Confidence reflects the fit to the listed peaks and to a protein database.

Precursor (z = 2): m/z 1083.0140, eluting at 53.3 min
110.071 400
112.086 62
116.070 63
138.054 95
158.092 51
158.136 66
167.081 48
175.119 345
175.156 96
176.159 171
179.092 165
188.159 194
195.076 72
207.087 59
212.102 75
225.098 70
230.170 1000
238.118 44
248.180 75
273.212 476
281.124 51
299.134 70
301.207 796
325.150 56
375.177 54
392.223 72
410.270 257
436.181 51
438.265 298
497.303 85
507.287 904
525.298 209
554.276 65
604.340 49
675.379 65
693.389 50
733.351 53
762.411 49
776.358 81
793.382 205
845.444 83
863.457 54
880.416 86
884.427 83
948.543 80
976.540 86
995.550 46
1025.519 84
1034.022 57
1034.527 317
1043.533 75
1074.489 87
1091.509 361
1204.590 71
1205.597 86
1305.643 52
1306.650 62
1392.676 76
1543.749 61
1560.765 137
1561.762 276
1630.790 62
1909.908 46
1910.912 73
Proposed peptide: [TMT6plex]-AHS[Phospho]PASTLPNSPGSTFER (confident)
PTMs: a TMT 6/10/11-plex tag on the N-terminus and phosphorylation on S3 | Chemical formula: C87[13C]4H143N25[15N]O33P | Calculated monoisotopic mass: 2164.0153 Da | Precursor error: -0.9 ppm | Matched intensity: 67% | Bonds covered: 10 of 17 | Protein: Collagen alpha-1(XVII) chain (COL17A1, Q9UMD9) | Organism: Homo sapiens
Assignments: immonium H = 110.071 | immonium R-NH3 = 112.086 | y1-NH3 = 158.092 | y1 = 175.119 | internal PN = 212.102 | tag ion = 230.170 | a1 = 273.212 | internal PNS-H2O = 281.124 | internal PNS = 299.134 | b1 = 301.207 | a2 = 410.270 | b2 = 438.265 | b3-H3PO4 = 507.287 | b4-H3PO4 = 604.340 | b5-H3PO4 = 675.379 | b6-H3PO4 = 762.411 | y7-NH3 = 776.358 | y7 = 793.382 | b7-H3PO4 = 863.457 | y8 = 880.416 | b8-H3PO4 = 976.540 | p-H3PO4²⁺ = 1034.022 | y10 = 1091.509 | y11 = 1204.590 | y11+i = 1205.597 | y12 = 1305.643 | y12+i = 1306.650 | y13 = 1392.676 | y15-NH3 = 1543.749 | y15 = 1560.765

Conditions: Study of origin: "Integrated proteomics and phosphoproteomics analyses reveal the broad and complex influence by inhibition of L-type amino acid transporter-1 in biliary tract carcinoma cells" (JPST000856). The sample originates from Homo sapiens. Sample details: strain: KKU-213; material: biliary tract cancer cells; extract: IMAC phosphopeptide enrichment. The protease used was trypsin. Acquisition was done on Q Exactive.